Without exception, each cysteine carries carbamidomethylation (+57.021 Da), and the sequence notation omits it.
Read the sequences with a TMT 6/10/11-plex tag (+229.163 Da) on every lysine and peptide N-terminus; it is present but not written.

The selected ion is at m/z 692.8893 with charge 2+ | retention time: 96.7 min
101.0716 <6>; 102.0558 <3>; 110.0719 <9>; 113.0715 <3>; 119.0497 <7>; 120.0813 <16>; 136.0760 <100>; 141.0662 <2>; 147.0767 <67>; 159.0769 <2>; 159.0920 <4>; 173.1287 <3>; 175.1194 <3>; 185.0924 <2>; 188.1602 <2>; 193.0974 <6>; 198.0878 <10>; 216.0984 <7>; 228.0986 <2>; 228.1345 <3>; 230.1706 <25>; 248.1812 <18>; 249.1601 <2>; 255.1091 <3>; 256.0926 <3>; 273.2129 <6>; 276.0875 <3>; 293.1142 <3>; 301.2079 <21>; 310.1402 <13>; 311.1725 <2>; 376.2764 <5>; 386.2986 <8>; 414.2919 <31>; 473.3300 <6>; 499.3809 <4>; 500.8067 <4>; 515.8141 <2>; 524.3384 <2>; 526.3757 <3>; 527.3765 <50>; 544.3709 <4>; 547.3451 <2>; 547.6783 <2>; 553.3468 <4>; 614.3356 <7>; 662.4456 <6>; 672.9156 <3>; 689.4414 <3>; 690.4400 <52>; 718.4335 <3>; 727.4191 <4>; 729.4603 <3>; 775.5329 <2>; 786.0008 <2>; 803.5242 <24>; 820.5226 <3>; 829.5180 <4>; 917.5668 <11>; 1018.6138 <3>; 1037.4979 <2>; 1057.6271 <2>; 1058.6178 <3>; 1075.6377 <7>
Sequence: AILYLNTGYQ, 0.99
Monoisotopic mass: 1383.7601 Da | Precursor error: +2.8 ppm | Explained intensity: 74% | Bonds covered: 9 of 9 | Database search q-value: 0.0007 | Organism: Bos taurus | Observed mass: 1383.764 Da
Annotation: y1 at 147.0767, y2 at 310.1402, b1 at 301.2079, b2 at 414.2919, b3 at 527.3765, b4 at 690.4400, b5 at 803.5242, b6 at 917.5668, b7 at 1018.6138, b8 at 1075.6377, y2-NH3 at 293.1142, b8-H2O at 1057.6271, b8-NH3 at 1058.6178, a1 at 273.2129, a2 at 386.2986, a3 at 499.3809, a4 at 662.4456, a5 at 775.5329, int(TG-H2O) at 141.0662, int(TG) at 159.0769, int(NT-H2O) at 198.0878, int(NT) at 216.0984, int(LN) at 228.1345, imm. Q at 101.0716, imm. Y at 136.0760, whole tag at 230.1706

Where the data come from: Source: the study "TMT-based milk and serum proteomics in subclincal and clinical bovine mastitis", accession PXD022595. Organism of origin: Bos taurus. Recorded for this sample: material: serum. The peptides result from digestion with trypsin. Spectrometer: Q Exactive.